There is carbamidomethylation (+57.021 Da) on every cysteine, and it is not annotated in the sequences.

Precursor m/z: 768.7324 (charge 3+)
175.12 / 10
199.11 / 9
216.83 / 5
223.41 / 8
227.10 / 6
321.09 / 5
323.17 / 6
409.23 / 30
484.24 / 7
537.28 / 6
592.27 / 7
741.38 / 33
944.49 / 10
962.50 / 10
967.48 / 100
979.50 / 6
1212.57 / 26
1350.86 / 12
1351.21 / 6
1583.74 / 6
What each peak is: 175.12 = y1, 409.23 = y3, 537.28 = y4, 741.38 = y6, 967.48 = y8, 484.24 = y8^2, 1212.57 = y11, 979.50 = b9, 592.27 = b5-NH3, 962.50 = b9-NH3, 199.11 = TP internal, 227.10 = PE internal
First choice: QTLEHIGTVIGSTPEGFQPHR, probability 90%
Monoisotopic mass: 2303.1658 Da | Explained intensity: 81% | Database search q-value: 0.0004 | Source protein: Transketolase-like pyrimidine-binding domain-containing protein (SMACR_04160, A0A8S8ZP83) | Protein positions: 48-68 | Protein's organism: Sordaria macrospora | Observed mass: 2303.175 Da

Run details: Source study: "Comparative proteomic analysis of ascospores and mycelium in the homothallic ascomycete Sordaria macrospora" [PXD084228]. The biological source of the sample is Sordaria macrospora. Sample conditions: genotype: wild type; medium: SWG medium. Protein cleavage by trypsin. Fragmentation: HCD; instrument: Q Exactive HF.